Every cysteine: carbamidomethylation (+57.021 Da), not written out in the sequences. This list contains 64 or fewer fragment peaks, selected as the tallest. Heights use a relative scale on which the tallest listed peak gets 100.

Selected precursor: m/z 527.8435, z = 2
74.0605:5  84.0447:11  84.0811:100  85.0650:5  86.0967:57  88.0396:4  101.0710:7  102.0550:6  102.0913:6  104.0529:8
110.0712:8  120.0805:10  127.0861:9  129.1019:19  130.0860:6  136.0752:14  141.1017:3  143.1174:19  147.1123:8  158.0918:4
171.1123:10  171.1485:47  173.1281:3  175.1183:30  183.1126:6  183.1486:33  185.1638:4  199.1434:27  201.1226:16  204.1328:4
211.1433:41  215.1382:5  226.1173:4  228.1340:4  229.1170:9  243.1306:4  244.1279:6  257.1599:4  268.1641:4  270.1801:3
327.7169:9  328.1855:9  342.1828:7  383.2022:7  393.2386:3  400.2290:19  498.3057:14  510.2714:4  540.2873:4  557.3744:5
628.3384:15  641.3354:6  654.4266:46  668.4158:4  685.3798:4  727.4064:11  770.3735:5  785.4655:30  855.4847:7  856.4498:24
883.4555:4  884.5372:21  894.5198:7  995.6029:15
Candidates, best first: {"K(me3)VMPAVIVR": "90%"}
Mods: trimethylation on K1 | Formula: C49H91N13O10S | Mass error: -0.8 ppm | Bonds covered: 6 of 8 | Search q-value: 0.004 | Protein match: 60S ribosomal protein L23 (rpl14, B7GDH3) | Residues: 78-86 | Taxon: Phaeodactylum tricornutum | Residues whose order the peaks leave open: A5-V6, I7-V8
Annotated peaks:
74.0605:5 [n/a]  84.0447:11 [n/a]  84.0811:100 [n/a]  85.0650:5 [n/a]  86.0967:57 [immonium L/I]  88.0396:4 [n/a]  101.0710:7 [n/a]  102.0550:6 [n/a]  102.0913:6 [n/a]  104.0529:8 [immonium M]
110.0712:8 [n/a]  120.0805:10 [n/a]  127.0861:9 [n/a]  129.1019:19 [n/a]  130.0860:6 [n/a]  136.0752:14 [n/a]  141.1017:3 [n/a]  143.1174:19 [n/a]  147.1123:8 [n/a]  158.0918:4 [y(1)-17]
171.1123:10 [n/a]  171.1485:47 [n/a]  173.1281:3 [n/a]  175.1183:30 [y(1)]  183.1126:6 [n/a]  183.1486:33 [n/a]  185.1638:4 [n/a]  199.1434:27 [n/a]  201.1226:16 [n/a]  204.1328:4 [n/a]
211.1433:41 [n/a]  215.1382:5 [n/a]  226.1173:4 [n/a]  228.1340:4 [n/a]  229.1170:9 [n/a]  243.1306:4 [n/a]  244.1279:6 [n/a]  257.1599:4 [y(2)-17]  268.1641:4 [int PAV]  270.1801:3 [n/a]
327.7169:9 [y(6)^2]  328.1855:9 [n/a]  342.1828:7 [n/a]  383.2022:7 [n/a]  393.2386:3 [y(7)^2]  400.2290:19 [n/a]  498.3057:14 [b(4)]  510.2714:4 [n/a]  540.2873:4 [n/a]  557.3744:5 [y(5)]
628.3384:15 [n/a]  641.3354:6 [n/a]  654.4266:46 [y(6)]  668.4158:4 [b(6)]  685.3798:4 [n/a]  727.4064:11 [n/a]  770.3735:5 [n/a]  785.4655:30 [y(7)]  855.4847:7 [n/a]  856.4498:24 [n/a]
883.4555:4 [n/a]  884.5372:21 [y(8)]  894.5198:7 [n/a]  995.6029:15 [n/a]

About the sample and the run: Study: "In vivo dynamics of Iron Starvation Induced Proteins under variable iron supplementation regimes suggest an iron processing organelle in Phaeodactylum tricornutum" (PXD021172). This one is from Phaeodactylum tricornutum. Conditions of this sample: material: cells. The protease used was trypsin. Analysis was carried out on Q Exactive Plus.